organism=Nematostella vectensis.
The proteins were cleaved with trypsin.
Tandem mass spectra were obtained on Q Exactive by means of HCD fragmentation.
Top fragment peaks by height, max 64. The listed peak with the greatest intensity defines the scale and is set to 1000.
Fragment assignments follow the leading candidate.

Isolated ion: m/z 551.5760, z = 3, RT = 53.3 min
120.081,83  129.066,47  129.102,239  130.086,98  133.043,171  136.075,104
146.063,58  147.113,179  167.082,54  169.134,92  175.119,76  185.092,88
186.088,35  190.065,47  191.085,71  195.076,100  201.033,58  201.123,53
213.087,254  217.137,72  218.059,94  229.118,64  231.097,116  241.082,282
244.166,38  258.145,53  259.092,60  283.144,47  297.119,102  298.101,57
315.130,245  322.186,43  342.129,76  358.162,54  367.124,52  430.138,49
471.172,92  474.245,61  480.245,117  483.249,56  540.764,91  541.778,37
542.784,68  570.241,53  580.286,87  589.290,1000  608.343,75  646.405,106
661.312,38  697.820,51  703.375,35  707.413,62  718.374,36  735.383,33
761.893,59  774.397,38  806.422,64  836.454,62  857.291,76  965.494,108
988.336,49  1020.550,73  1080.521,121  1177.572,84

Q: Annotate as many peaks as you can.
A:
147.113	y1 +K
480.245	y4 +GFE
608.343	y5 +K
707.413	y6 +V
836.454	y7 +E
965.494	y8 +E
483.249	y8^2
1080.521	y9 +D
540.764	y9^2
1177.572	y10 +P
589.290	y10^2
697.820	y12^2 +GC(cam)
259.092	b2 +EE
129.102	y1-H2O
130.086	y1-NH3
258.145	y2-H2O
474.245	y8-H2O^2
580.286	y10-H2O^2
241.082	b2-H2O
298.101	b3-H2O
231.097	a2
185.092	PD-CO internal
190.065	GC(cam)-CO internal
201.123	EV-CO internal
213.087	PD internal
218.059	GC(cam) internal
229.118	EV internal
342.129	PDE internal
358.162	EEV internal
430.138	GC(cam)PD internal
471.172	PDEE internal
570.241	PDEEV internal
120.081	imm. F
133.043	imm. C(cam)

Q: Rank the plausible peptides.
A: EEGC(cam)PDEEVKGFEK
Est. probability: 99%

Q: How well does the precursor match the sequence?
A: Error in ppm: +1.6 (calculated m/z 551.5751).

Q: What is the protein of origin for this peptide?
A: TCTP domain-containing protein (NEMVEDRAFT_v1g132059, A7SUA9), residues 66 to 79.

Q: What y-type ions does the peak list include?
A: y1, y4, y5, y6, y7, y8, y9, y10 and y12.

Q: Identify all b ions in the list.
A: b2.